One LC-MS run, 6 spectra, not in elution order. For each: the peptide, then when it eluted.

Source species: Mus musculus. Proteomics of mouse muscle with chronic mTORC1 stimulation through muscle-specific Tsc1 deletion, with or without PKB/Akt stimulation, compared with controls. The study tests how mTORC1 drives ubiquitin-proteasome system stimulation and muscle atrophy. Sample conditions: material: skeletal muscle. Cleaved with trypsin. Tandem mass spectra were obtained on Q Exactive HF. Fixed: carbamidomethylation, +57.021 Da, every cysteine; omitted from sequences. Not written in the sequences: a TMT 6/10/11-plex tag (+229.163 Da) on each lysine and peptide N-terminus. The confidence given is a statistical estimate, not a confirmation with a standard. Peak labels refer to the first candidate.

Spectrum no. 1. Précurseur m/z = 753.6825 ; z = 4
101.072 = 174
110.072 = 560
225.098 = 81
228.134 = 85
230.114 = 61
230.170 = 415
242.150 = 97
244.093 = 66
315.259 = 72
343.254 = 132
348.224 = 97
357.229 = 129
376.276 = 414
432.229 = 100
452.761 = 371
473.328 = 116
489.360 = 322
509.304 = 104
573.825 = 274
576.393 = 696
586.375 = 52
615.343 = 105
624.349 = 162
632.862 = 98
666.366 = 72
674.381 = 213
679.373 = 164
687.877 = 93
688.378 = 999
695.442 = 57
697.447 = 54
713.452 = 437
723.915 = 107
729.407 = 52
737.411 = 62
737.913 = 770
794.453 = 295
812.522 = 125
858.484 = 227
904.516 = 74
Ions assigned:
376.276 → y1 +K
489.360 → y2 +L
576.393 → y3 +S
713.452 → y4 +H
357.229 → y4++
812.522 → y5 +V
432.229 → b2 +SD
904.516 → b4 +KD
452.761 → b4++
509.304 → b5++ +L
573.825 → b6++ +E
624.349 → b7++ +T
688.378 → b8++ +Q
737.913 → b9++ +V
794.453 → b10++ +I
858.484 → b11++ +Q
695.442 → y4-H2O
348.224 → y4-H2O++
615.343 → b7-H2O++
679.373 → b8-H2O++
225.098 → internal-HS
228.134 → internal-QV
230.114 → internal-TQ
242.150 → internal-IQ
244.093 → internal-NE
586.375 → internal-KDL
101.072 → Q immonium
110.072 → H immonium
230.170 → tag ion
Putative peptide: SDKDLETQVIQLNEQVHSLK - 0.99
Retention time: 66.6 min

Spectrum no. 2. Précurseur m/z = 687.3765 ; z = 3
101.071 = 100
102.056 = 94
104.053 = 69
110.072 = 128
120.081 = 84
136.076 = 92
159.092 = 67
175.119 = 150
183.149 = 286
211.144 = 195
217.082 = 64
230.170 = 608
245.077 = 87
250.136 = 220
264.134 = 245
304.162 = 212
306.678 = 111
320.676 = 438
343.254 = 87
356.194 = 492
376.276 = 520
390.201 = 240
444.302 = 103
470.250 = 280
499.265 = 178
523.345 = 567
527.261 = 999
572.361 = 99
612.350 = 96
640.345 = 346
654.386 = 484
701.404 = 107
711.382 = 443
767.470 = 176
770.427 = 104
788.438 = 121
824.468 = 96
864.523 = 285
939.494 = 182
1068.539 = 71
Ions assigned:
376.276 → y1 +K
523.345 → y2 +F
654.386 → y3 +M
767.470 → y4 +L
864.523 → y5 +P
390.201 → b1 +C
527.261 → b2 +H
264.134 → b2++
640.345 → b3 +L
320.676 → b3++
711.382 → b4 +A
356.194 → b4++
824.468 → b5 +I
939.494 → b6 +D
470.250 → b6++
1068.539 → b7 +E
499.265 → a2
612.350 → a3
183.149 → internal-PL-CO
211.144 → internal-PL
217.082 → internal-DE-CO
245.077 → internal-DE
101.071 → Q immonium
102.056 → E immonium
104.053 → M immonium
110.072 → H immonium
120.081 → F immonium
230.170 → tag ion
Putative peptide: CHLAIDEQPLMFK - 0.99
Retention time: 64.2 min

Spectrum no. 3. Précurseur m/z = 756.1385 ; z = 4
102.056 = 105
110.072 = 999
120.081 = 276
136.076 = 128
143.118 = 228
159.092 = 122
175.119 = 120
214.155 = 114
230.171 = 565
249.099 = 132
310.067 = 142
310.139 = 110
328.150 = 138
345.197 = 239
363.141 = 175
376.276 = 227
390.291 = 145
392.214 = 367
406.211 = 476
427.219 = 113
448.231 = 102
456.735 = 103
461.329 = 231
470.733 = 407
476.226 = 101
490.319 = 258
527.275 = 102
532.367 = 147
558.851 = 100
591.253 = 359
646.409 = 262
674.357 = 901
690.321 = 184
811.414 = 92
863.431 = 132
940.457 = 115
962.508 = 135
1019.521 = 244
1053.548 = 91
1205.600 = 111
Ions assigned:
376.276 → y1 +K
490.319 → y2 +N
863.431 → y5 +EED
962.508 → y6 +V
1019.521 → y7 +G
1205.600 → y8 +W
674.357 → b4
811.414 → b5 +H
406.211 → b5++
940.457 → b6 +E
470.733 → b6++
1053.548 → b7 +L
527.275 → b7++
310.139 → internal-PTE-H2O
328.150 → internal-PTE
427.219 → internal-PTEV
102.056 → E immonium
110.072 → H immonium
159.092 → W immonium
230.171 → tag ion
Putative peptide: TVEDHELPTEVLSHWGVEEDNK - 0.99
Retention time: 67.8 min

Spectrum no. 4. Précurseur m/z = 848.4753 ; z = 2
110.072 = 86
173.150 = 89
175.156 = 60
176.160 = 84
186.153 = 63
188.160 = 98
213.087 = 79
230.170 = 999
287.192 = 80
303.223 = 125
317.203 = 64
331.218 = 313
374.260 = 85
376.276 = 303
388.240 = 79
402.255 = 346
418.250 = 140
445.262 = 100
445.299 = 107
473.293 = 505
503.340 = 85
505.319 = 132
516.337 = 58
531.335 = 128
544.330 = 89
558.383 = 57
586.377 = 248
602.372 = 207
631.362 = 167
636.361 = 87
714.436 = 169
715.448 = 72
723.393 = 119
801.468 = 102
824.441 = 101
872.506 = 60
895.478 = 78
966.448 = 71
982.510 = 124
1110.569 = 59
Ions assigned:
376.276 → y1 +K
505.319 → y2 +E
636.361 → y3 +M
723.393 → y4 +S
824.441 → y5 +T
895.478 → y6 +A
982.510 → y7 +S
1110.569 → y8 +Q
331.218 → b1 +T
402.255 → b2 +A
473.293 → b3 +A
586.377 → b4 +L
714.436 → b5 +Q
801.468 → b6 +S
872.506 → b7 +A
303.223 → a1
374.260 → a2
445.299 → a3
558.383 → a4
230.170 → tag ion
Putative peptide: TAALQSATSMEK - 0.99
Retention time: 43.0 min

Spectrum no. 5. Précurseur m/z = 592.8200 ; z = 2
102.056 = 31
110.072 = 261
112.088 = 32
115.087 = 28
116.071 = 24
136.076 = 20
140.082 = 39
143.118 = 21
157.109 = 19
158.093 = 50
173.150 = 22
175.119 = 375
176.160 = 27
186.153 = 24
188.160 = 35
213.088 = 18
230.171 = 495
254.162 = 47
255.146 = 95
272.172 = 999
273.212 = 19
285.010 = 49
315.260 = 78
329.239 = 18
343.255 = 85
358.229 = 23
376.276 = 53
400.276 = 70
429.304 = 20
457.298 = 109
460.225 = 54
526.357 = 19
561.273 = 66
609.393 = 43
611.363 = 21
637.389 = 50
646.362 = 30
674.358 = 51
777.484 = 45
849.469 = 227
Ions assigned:
175.119 → y1 +R
272.172 → y2 +P
343.255 → b1 +L
400.276 → b2 +G
457.298 → b3 +G
157.109 → y1-H2O
158.093 → y1-NH3
254.162 → y2-H2O
255.146 → y2-NH3
637.389 → b5-CH4SO
849.469 → b7-CH4SO
315.260 → a1
429.304 → a3
213.088 → internal-PD
112.088 → R-NH3 immonium
230.171 → tag ion
Putative peptide: LGGPM(+15.99)PDPR - 0.99
Retention time: 29.2 min

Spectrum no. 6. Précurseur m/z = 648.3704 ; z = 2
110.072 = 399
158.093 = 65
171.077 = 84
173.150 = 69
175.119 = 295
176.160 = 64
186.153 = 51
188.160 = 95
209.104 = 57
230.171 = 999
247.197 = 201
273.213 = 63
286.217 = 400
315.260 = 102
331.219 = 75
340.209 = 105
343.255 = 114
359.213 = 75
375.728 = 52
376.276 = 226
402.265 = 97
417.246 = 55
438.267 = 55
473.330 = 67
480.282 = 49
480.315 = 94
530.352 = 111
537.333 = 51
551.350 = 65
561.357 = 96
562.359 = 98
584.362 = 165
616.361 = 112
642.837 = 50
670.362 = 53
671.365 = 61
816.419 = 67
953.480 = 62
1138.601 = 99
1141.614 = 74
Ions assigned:
175.119 → y1 +R
417.246 → y3 +LE
816.419 → y7
953.480 → y8 +H
343.255 → b1 +L
480.315 → b2 +H
551.350 → b3 +A
340.209 → b4++ +Q
375.728 → b5++ +A
158.093 → y1-NH3
315.260 → a1
110.072 → H immonium
230.171 → tag ion
Putative peptide: LHAQAELER - 0.99
Retention time: 24.9 min